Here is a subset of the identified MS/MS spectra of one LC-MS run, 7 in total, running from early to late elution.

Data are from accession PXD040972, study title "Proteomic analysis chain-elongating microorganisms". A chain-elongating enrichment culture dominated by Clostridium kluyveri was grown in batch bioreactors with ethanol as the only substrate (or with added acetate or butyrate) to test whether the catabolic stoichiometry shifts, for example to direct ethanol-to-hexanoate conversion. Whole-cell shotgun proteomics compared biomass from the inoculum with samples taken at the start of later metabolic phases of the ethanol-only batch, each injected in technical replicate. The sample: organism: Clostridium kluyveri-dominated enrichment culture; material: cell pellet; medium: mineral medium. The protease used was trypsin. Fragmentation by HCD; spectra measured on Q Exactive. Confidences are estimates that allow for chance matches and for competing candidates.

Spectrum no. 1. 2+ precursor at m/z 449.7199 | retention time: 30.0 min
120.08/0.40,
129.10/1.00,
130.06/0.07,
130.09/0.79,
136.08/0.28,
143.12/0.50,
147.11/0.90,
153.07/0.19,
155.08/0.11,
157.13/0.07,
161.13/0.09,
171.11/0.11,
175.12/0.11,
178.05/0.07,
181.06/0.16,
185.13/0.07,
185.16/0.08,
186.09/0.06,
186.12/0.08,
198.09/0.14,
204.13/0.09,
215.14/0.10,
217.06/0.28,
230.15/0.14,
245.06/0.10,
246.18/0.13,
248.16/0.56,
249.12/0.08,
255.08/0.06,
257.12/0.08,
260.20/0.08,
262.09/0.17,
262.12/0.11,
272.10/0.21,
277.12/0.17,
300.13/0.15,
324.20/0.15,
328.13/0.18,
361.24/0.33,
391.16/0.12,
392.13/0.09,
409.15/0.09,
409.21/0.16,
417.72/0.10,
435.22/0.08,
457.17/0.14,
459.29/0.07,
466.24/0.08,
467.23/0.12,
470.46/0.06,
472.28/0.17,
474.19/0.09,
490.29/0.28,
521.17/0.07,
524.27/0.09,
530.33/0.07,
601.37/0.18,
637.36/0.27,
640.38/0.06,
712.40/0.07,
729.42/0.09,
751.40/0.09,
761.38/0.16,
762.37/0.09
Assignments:
ion	m/z
y1	147.11
y2	248.16
y3	361.24
y4	490.29
y5	637.36
y6	751.40
b2	262.09
b3	409.15
y1-H2O	129.10
y1-NH3	130.09
y2-H2O	230.15
y4-H2O	472.28
b2-CH4SO	198.09
b2-NH3	245.06
b3-NH3	392.13
b4-NH3	521.17
p-CH4SO++	417.72
internal-NFE	391.16
imm(F)	120.08
Rank 1: M(ox)NFELTK
How sure: almost certain, 99%
Molecular formula: C39H63N9O13S; Observed mass: 897.425 Da

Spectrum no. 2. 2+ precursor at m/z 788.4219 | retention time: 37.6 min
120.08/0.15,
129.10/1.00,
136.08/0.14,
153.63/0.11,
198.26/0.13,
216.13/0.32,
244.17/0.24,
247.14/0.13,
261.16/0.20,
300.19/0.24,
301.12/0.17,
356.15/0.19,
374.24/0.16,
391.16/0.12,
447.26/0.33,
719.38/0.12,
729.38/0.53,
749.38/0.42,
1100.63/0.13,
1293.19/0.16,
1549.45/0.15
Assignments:
ion	m/z
y2	261.16
y3	374.24
y6	729.38
b2	216.13
b6	719.38
y1-H2O	129.10
internal-PEE	356.15
internal-FNE	391.16
imm(F)	120.08
Rank 1: SKFNEIKPEELNK
How sure: highly likely, 90%
Molecular formula: C70H114N18O23; Observed mass: 1574.829 Da

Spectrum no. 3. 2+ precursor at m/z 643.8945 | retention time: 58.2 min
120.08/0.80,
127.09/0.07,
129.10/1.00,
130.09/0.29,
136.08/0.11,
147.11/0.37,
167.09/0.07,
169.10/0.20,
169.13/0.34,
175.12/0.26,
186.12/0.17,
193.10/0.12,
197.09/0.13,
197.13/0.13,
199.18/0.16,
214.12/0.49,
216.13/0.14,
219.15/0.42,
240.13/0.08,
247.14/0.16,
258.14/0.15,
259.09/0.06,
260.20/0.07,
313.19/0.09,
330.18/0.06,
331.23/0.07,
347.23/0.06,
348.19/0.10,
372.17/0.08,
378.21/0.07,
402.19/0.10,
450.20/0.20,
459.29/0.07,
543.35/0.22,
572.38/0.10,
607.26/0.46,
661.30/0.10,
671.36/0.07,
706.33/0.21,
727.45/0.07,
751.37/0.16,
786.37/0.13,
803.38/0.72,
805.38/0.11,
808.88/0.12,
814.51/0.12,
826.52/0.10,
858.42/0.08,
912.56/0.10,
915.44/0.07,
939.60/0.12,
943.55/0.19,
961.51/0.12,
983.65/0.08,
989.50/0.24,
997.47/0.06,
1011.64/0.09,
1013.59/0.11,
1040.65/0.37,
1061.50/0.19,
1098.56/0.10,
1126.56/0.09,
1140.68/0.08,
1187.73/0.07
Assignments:
ion	m/z
y1	147.11
y6	727.45
y7	826.52
y8	939.60
y9	1040.65
y10	1187.73
b2	247.14
b3	348.19
b8	912.56
b9	1011.64
b10	1140.68
y1-H2O	129.10
y1-NH3	130.09
y2-H2O	258.14
b3-H2O	330.18
a2	219.15
imm(F)	120.08
Rank 1: VFTLVRPVVEK
How sure: almost certain, 99%
Molecular formula: C61H103N15O15; Observed mass: 1285.774 Da

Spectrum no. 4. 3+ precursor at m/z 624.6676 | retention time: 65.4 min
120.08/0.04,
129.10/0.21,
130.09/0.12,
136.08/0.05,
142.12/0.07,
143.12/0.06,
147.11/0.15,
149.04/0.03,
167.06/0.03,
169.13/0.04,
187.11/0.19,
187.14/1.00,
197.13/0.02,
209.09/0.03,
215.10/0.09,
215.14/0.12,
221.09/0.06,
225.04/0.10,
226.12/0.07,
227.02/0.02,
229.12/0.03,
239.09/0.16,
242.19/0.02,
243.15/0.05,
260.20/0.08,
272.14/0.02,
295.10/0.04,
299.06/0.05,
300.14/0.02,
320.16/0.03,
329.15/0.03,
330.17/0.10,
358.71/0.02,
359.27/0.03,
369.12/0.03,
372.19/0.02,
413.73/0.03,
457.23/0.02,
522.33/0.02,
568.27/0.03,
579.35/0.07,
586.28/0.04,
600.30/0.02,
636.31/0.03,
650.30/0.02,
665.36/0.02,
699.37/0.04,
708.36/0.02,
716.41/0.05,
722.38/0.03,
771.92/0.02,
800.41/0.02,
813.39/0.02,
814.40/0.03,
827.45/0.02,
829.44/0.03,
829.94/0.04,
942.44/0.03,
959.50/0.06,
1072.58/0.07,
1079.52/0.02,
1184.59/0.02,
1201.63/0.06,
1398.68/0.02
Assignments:
ion	m/z
y1	147.11
y2	260.20
y3	359.27
y4	522.33
y5	579.35
y6	716.41
y6++	358.71
y8	959.50
y9	1072.58
y10	1201.63
y11++	665.36
y12++	722.38
y13++	771.92
b2	215.14
b3	330.17
b7	800.41
y1-H2O	129.10
y1-NH3	130.09
y2-H2O	242.19
y7-NH3	827.45
y10-NH3	1184.59
b2-H2O	197.13
a2	187.14
internal-DV-CO	187.11
internal-DV	215.10
internal-ID	229.12
internal-NK	243.15
internal-GYV	320.16
internal-DVN	329.15
internal-NKE	372.19
imm(Y)	136.08
Rank 1: TIDVNKEIDQHGYVIK
How sure: almost certain, 99%
Molecular formula: C83H134N22O27; Observed mass: 1870.981 Da

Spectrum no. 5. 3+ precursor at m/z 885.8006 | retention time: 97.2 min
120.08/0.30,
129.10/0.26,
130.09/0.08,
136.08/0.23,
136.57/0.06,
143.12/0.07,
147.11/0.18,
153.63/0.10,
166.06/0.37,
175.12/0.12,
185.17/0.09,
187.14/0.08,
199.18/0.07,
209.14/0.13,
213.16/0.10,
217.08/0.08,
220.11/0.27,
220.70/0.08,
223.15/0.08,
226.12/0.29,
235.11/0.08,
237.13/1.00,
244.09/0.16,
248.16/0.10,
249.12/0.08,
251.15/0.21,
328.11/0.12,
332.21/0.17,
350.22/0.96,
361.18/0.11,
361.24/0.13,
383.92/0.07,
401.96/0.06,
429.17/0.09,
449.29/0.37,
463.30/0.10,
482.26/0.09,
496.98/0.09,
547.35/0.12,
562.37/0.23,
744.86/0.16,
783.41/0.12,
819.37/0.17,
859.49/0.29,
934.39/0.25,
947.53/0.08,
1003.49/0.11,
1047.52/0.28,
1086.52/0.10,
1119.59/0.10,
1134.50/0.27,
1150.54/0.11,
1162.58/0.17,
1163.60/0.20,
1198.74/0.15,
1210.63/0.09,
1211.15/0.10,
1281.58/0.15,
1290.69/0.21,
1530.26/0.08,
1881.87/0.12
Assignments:
ion	m/z
y1	147.11
y3	361.24
y5	547.35
y9	859.49
y12	1162.58
y13	1290.69
y20++	1047.52
b2	237.13
b3	350.22
b4	449.29
b5	562.37
b10	1119.59
y1-H2O	129.10
y1-NH3	130.09
b3-H2O	332.21
a2	209.14
internal-LV-CO	185.17
internal-LV	213.16
internal-DT	217.08
internal-HL-CO	223.15
internal-HL	251.15
internal-PDD	328.11
internal-HLVL	463.30
imm(F)	120.08
Rank 1: VHLVLPDDTEFVKDTSPGSASVTLK
How sure: highly likely, 90%
Molecular formula: C118H191N29O40; Observed mass: 2654.380 Da

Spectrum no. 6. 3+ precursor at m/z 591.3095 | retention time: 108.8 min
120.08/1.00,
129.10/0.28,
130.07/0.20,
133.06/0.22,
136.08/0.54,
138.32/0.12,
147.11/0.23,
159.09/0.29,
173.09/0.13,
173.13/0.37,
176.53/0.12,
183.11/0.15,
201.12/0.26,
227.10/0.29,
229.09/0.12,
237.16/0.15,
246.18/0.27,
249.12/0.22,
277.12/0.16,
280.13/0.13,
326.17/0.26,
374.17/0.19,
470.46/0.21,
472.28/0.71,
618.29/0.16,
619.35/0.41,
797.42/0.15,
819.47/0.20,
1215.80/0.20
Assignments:
ion	m/z
y1	147.11
y2	246.18
y4	472.28
y5	619.35
y7	819.47
b2	277.12
y1-H2O	129.10
a2	249.12
internal-TA	173.09
internal-VT-CO	173.13
internal-VT-H2O	183.11
internal-VT	201.12
internal-PE	227.10
internal-PEV	326.17
internal-FPE	374.17
imm(F)	120.08
imm(Y)	136.08
Rank 1: EFIYTAEVTVFPEVK
How sure: highly likely, 90%
Molecular formula: C85H126N16O25; Observed mass: 1770.907 Da

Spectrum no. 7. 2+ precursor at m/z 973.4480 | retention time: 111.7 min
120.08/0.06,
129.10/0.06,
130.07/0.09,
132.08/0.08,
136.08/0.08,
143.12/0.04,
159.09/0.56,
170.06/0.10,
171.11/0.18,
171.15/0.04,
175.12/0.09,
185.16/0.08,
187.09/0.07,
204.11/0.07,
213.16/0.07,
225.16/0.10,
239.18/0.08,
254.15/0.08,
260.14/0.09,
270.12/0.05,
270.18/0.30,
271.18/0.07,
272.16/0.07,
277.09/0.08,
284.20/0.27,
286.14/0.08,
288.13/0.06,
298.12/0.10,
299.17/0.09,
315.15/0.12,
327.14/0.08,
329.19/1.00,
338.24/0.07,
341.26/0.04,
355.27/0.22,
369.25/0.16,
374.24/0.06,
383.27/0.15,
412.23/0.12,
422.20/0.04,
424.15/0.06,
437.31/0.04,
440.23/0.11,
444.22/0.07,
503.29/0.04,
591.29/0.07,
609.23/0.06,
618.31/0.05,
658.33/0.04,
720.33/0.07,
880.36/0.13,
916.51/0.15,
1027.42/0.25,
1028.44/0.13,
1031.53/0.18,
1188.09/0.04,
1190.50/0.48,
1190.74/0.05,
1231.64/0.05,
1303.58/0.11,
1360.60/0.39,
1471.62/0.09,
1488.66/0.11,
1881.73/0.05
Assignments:
ion	m/z
y1	175.12
y3	329.19
y4	444.22
y5	591.29
y6	720.33
y7	880.36
y8	1027.42
y9	1190.50
y10	1303.58
y11	1360.60
y12	1488.66
b2	171.11
b3	272.16
y12-NH3	1471.62
b3-H2O	254.15
b4-H2O	440.23
a2	143.12
internal-TW-CO	260.14
internal-TW	288.13
internal-QGI	299.17
internal-WQ	315.15
imm(F)	120.08
imm(Y)	136.08
imm(W)	159.09
Rank 1: LGTWQGIYFC(cam)EFDGPR
How sure: almost certain, 99%
Molecular formula: C90H124N22O25S; Observed mass: 1944.881 Da